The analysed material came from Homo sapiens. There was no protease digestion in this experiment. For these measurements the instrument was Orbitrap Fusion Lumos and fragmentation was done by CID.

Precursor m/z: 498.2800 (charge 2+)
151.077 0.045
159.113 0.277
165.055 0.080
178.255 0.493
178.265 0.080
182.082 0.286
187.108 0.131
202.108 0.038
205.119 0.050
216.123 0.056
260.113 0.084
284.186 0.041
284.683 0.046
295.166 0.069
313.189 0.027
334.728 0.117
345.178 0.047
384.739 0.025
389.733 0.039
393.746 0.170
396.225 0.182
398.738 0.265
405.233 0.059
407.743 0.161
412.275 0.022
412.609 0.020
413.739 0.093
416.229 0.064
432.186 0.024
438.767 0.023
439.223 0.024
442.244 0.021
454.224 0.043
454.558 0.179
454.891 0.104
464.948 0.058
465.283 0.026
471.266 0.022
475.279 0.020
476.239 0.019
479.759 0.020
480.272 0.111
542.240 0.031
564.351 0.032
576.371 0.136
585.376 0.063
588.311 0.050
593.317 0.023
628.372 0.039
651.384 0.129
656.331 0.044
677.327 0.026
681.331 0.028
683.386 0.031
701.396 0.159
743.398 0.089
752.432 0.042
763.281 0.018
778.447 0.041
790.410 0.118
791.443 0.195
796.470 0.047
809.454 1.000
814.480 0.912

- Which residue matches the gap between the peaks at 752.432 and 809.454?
  gap=57.022; residue=glycine (G); residue mass=57.021

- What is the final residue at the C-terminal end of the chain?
  The residue is tyrosine (Y).

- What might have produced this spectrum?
  SVGTSRLLY
Certainty: confident
Other possibilities: none close

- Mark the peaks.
  159.113 (a2); 182.082 (y1); 187.108 (b2); 295.166 (y2); 345.178 (b4); 396.225 (y7-H2O²⁺); 398.738 (b8-H2O²⁺); 405.233 (y7²⁺); 407.743 (b8²⁺); 564.351 (y4); 588.311 (b6); 651.384 (y5); 683.386 (b7-H2O); 701.396 (b7); 752.432 (y6); 791.443 (y7-H2O); 796.470 (b8-H2O); 809.454 (y7); 814.480 (b8)

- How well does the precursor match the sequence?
  By calculation the m/z is 498.2796, which means an error of +0.7 ppm.

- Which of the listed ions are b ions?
  b2, b4, b6, b7 and b8.

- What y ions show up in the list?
  y1, y2, y4, y5, y6 and y7.